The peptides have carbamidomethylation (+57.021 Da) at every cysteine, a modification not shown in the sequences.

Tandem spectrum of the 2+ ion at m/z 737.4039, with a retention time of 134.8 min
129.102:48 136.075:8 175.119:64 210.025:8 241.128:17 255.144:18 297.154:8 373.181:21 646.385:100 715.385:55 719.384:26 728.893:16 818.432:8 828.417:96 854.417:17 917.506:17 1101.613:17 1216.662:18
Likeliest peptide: TRDAIVGDLSGLTR - 90%
Modified residues: none | Formula: C61H108N20O22 | Theoretical neutral mass: 1472.7947 Da | Matched intensity: 63% | Bonds covered: 5 of 13 | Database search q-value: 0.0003 | Taxon: Pseudomonas putida | Precursor neutral mass: 1472.793 Da
Explained peaks:
m/z 175.119: y1
m/z 241.128: b2-NH3
m/z 373.181: b3
m/z 646.385: y6
m/z 728.893: parent-NH3^2+
m/z 818.432: y8
m/z 828.417: b8
m/z 917.506: y9
m/z 1101.613: y11

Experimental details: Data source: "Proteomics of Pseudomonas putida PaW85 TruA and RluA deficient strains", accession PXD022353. Sample: Pseudomonas putida KT2440. Enzyme used for proteolysis: trypsin. Instrument for these spectra: LTQ Orbitrap XL.